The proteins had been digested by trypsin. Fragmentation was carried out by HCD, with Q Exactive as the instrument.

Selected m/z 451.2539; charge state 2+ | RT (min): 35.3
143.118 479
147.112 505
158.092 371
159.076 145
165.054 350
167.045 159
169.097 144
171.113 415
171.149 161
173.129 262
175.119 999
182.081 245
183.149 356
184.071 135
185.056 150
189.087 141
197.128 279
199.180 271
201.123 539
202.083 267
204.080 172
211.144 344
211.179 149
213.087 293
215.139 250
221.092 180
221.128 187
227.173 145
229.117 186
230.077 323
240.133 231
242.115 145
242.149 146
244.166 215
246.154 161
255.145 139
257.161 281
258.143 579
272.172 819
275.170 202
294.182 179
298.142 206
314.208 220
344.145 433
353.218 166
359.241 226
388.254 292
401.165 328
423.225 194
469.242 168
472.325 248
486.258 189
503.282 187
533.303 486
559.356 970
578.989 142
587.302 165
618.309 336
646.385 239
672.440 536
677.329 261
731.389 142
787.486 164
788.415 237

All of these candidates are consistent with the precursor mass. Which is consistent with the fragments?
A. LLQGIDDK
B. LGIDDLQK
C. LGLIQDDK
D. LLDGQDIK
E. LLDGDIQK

Option B, LGIDDLQK. Totals of matched b and y ions: 3 for A, 8 for B, 5 for C, 4 for D and 6 for E.

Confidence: 99%
Annotated peaks:
| m/z | ion |
|---|---|
| 143.118 | a2+ |
| 147.112 | y1+ |
| 171.113 | b2+ |
| 257.161 | y2-H2O+ |
| 258.143 | y2-NH3+ |
| 275.170 | y2+ |
| 388.254 | y3+ |
| 486.258 | y4-NH3+ |
| 503.282 | y4+ |
| 618.309 | y5+ |
| 731.389 | y6+ |
| 788.415 | y7+ |